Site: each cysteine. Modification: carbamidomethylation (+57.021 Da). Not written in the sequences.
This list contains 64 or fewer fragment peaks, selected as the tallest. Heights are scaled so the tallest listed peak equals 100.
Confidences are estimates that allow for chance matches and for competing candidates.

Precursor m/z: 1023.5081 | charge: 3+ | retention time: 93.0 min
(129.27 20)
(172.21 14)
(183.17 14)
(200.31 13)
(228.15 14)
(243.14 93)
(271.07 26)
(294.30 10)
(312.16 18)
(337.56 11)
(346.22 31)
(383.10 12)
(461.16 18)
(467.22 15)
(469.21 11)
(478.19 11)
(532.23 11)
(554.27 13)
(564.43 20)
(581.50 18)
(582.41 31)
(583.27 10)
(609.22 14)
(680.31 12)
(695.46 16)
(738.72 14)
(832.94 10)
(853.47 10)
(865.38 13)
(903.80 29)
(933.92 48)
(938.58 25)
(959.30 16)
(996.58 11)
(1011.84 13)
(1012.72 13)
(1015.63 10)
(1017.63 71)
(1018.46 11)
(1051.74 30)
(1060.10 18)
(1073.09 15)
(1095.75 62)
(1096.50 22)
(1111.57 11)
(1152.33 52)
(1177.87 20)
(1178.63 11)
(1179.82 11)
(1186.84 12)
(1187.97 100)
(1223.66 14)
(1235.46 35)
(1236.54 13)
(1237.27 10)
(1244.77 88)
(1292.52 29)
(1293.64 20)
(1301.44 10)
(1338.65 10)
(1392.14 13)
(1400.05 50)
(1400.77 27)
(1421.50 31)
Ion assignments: [(172.21, "b3"), (243.14, "a4"), (271.07, "b4"), (346.22, "y4"), (461.16, "y5"), (469.21, "b6"), (532.23, "y6"), (554.27, "a7 or y17+++"), (564.43, "b7-H2O"), (582.41, "b7"), (583.27, "b7 M+1"), (695.46, "b8"), (853.47, "y9"), (933.92, "y29+++"), (938.58, "y20++"), (1017.63, "p-H2O+++"), (1060.10, "y22++"), (1095.75, "y23++"), (1152.33, "y24++"), (1187.97, "y25++"), (1223.66, "y13"), (1338.65, "y14"), (1400.05, "y29++")]
Assignment: GGGVPTLIAIAQDASGNAHDLGLSYASAN(+0.98)GGGR
Confidence: 0.98
Precursor error: +2.1 ppm
Bond coverage: 15 of 32
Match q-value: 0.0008
From protein: Ketol-acid reductoisomerase (NADP(+)) (ilvC, A9VZF3)
Residues: 144-176
Residues the ladder does not order: P5-T6, Q12-D13, A14-H19, L21-S24, Y25-S27, G30-R33

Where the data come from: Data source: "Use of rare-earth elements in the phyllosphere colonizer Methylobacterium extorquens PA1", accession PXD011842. The sample material stems from Methylorubrum extorquens PA1. Conditions of this sample: strain: PA1; material: bacterial cells. Proteins were digested with trypsin. Run on Orbitrap Fusion, fragmented with HCD. Expect fragment mass errors of up to 0.5 m/z.